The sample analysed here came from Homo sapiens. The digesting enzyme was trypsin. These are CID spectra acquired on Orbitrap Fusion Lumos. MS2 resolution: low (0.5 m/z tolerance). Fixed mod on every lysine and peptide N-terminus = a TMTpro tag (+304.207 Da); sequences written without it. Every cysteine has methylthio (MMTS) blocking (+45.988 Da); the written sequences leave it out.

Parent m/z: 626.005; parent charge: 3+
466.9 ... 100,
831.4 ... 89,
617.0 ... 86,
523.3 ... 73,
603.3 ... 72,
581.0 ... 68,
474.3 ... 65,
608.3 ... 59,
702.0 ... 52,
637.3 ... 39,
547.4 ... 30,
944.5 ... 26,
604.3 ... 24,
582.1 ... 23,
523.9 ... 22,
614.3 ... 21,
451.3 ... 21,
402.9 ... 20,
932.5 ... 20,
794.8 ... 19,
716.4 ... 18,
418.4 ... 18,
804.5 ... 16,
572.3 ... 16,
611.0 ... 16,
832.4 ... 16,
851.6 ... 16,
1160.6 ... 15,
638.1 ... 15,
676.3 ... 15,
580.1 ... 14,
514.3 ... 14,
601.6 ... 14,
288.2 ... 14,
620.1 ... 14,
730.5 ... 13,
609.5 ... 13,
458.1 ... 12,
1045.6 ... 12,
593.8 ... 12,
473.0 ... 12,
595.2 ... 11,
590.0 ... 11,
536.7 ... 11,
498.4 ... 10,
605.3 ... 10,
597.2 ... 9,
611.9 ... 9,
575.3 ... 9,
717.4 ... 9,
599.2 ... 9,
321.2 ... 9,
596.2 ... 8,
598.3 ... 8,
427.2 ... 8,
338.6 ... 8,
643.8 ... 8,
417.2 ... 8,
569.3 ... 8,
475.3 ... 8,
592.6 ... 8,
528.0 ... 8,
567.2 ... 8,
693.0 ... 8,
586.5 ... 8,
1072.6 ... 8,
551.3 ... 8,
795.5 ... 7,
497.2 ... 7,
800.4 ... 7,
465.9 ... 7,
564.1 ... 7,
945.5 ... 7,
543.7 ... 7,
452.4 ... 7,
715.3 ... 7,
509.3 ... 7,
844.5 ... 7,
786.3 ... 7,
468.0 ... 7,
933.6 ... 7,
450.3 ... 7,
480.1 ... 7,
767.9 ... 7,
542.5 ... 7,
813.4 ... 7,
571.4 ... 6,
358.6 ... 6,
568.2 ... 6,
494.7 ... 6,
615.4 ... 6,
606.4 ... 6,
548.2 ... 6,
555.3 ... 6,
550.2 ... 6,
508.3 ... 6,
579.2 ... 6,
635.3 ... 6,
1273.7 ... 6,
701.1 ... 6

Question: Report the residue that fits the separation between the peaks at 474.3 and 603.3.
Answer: Difference 129.0, in line with glutamate (E) (residue mass 129.0).

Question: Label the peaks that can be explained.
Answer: 288.2 = y2, 417.2 = y3, 418.4 = b1, 466.9 = b5^2, 473.0 = y8^2, 474.3 = y4, 475.3 = y4 isotope, 514.3 = b6-H2O^2, 523.3 = b6^2, 536.7 = y9^2, 547.4 = b2, 548.2 = b2 isotope, 581.0 = b7^2, 603.3 = y5, 604.3 = y5 isotope, 620.1 = p-H2O^3, 637.3 = b8^2, 676.3 = b3, 693.0 = b9-H2O^2, 702.0 = b9^2, 716.4 = y6, 717.4 = y6 isotope, 804.5 = b4, 813.4 = y7-H2O, 831.4 = y7, 832.4 = y7 isotope, 851.6 = b12^2, 932.5 = b5, 933.6 = b5 isotope, 944.5 = y8, 945.5 = y8 isotope, 1045.6 = b6, 1072.6 = y9, 1160.6 = b7, 1273.7 = b8

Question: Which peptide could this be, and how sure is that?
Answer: LEEQQLDIEGELR, 0.99